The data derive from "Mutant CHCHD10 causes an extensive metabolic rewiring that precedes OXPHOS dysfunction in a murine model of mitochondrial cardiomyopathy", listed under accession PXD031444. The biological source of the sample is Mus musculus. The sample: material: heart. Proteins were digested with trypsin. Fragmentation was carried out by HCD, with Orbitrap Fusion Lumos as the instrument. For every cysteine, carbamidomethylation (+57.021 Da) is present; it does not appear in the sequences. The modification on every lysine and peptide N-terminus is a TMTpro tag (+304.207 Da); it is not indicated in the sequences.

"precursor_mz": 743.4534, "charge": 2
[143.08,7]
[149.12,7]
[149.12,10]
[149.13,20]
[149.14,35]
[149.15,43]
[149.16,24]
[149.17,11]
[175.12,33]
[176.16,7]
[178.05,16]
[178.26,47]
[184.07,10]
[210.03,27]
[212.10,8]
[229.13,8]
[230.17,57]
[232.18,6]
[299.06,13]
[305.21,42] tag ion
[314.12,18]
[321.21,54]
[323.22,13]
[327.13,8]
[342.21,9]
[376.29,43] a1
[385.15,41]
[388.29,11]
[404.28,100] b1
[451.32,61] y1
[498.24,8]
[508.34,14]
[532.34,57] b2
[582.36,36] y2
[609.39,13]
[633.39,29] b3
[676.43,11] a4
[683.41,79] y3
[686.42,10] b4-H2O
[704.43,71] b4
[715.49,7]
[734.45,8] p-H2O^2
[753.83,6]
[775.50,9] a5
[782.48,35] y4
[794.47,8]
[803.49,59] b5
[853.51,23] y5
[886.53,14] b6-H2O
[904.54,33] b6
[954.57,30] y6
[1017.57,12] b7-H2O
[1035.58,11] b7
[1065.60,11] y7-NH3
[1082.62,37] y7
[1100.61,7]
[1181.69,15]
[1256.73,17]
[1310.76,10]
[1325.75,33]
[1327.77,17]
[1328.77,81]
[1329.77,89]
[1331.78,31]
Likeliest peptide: VQTAVTMK
Reliability: almost certain
Formula: C53[13C]14H118N12[15N]4O18S; Explained intensity: 48%; Cleavages seen: 7 of 7; Source protein: Charged multivesicular body protein 1a (Chmp1a, Q921W0); Species: Mus musculus; Neutral mass: 1484.892 Da; Residues whose order the peaks leave open: none